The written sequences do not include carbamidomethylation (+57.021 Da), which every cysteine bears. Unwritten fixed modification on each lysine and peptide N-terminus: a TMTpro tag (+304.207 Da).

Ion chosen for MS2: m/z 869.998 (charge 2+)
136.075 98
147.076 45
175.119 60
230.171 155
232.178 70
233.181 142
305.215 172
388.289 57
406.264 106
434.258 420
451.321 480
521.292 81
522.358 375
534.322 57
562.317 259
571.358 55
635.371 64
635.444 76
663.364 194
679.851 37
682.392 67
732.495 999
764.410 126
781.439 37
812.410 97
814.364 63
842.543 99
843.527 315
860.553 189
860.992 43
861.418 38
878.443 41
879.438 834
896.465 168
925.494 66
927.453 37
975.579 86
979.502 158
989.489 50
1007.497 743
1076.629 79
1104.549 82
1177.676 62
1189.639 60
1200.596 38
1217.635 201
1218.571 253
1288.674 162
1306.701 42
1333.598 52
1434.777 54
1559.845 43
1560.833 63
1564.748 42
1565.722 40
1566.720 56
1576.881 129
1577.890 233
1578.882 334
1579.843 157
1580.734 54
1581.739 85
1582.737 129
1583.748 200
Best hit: EQTTDQPLAK
Certainty: very high, 99%
Molecular formula: C63[13C]14H129N15[15N]4O25
Theoretical neutral mass: 1737.9758 Da
Explained intensity: 65%
Bond coverage: 9 of 9
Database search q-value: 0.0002
From protein: Mucosa-associated lymphoid tissue lymphoma translocation protein 1 (MALT1, Q9UDY8)
Precursor neutral mass: 1737.981 Da
Residues the ladder does not order: none
Assigned peaks:
* 305.22 = whole tag
* 406.26 = a_1
* 434.26 = b_1
* 451.32 = y_1
* 522.36 = y_2
* 534.32 = a_2
* 562.32 = b_2
* 635.37 = a_3
* 635.44 = y_3
* 663.36 = b_3
* 732.50 = y_4
* 764.41 = b_4
* 843.53 = y_5-NH3
* 860.55 = y_5
* 860.99 = precursor-H2O++
* 879.44 = b_5
* 975.58 = y_6
* 979.50 = a_6
* 989.49 = b_6-H2O
* 1007.50 = b_6
* 1076.63 = y_7
* 1104.55 = b_7
* 1177.68 = y_8
* 1189.64 = a_8
* 1217.64 = b_8
* 1288.67 = b_9
Probable second peptide in the scan: TDYQLYASGSSSR [z=2] - y_1 175.12, b_2 521.29, b_4 812.41, b_5 925.49, y_9 927.45, y_11 1218.57, y_12 1333.60, b_12 1564.75

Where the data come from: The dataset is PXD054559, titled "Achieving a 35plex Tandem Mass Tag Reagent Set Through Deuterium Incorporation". Species of origin: Homo sapiens. Sample details: material: cells. The proteins underwent trypsin digestion. Method used for fragmentation: HCD.